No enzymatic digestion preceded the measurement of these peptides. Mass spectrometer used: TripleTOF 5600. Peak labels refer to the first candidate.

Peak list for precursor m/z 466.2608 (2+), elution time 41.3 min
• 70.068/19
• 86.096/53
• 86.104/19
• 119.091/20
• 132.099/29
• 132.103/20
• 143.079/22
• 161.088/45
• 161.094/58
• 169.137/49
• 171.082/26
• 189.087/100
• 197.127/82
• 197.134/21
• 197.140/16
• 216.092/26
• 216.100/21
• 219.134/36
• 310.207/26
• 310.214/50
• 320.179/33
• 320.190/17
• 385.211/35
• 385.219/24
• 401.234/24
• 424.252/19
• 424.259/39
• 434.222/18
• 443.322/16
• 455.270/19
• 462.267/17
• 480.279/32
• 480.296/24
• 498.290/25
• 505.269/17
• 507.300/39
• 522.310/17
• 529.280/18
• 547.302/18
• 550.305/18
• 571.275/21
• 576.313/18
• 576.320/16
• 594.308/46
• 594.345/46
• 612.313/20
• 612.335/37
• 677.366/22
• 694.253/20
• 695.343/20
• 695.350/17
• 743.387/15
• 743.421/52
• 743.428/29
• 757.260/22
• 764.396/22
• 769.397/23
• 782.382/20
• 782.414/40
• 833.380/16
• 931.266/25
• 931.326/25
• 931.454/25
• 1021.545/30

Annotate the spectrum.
[(189.087, "b2"), (161.094, "a2"), (86.096, "imm L/I"), (310.214, "internal-PVI"), (782.414, "b8-H2O"), (612.335, "b6"), (219.134, "y2"), (385.211, "b4"), (320.179, "y3"), (480.279, "b5-H2O"), (743.428, "y7"), (498.290, "b5"), (132.103, "y1"), (70.068, "imm P"), (424.252, "internal-PVIN"), (547.302, "y5"), (434.222, "y4")]

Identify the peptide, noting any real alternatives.
* TSPVINTSL | secure

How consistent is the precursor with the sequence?
The m/z should be 466.2584 in theory, so the error is +5.2 ppm.

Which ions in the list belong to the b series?
b2, b4, b5 and b6.

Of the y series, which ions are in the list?
y1, y2, y3, y4, y5 and y7.